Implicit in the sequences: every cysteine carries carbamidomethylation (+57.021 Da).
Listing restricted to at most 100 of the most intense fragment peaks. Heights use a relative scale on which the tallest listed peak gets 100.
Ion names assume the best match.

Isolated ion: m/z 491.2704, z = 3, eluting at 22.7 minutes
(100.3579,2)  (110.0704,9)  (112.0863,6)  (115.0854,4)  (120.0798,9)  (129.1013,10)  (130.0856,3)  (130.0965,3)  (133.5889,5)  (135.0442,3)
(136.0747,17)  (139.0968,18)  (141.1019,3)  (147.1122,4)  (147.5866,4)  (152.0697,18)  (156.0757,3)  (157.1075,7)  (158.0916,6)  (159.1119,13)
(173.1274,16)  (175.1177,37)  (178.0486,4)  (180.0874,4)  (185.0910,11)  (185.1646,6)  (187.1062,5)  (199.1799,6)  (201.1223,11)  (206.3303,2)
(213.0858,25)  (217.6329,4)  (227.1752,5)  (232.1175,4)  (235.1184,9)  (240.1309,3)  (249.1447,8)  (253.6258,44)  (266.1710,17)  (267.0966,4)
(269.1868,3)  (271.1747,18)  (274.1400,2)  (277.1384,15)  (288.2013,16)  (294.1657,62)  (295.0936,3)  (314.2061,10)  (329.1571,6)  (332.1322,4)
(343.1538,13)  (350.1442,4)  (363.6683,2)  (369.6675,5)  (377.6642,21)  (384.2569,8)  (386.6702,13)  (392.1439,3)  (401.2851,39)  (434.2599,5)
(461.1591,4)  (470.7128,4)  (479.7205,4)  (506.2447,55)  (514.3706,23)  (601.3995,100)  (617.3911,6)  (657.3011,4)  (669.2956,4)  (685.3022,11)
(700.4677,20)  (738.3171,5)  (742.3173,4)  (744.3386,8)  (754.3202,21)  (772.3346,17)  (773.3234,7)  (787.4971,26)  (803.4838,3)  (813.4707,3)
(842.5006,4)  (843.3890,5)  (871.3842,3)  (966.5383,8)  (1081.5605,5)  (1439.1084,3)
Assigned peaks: -
Ranked matches: unidentified
Measured neutral mass: 1470.789 Da

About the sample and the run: Enzyme used for proteolysis: trypsin. The instrument in this experiment was Q Exactive; ions were fragmented by HCD.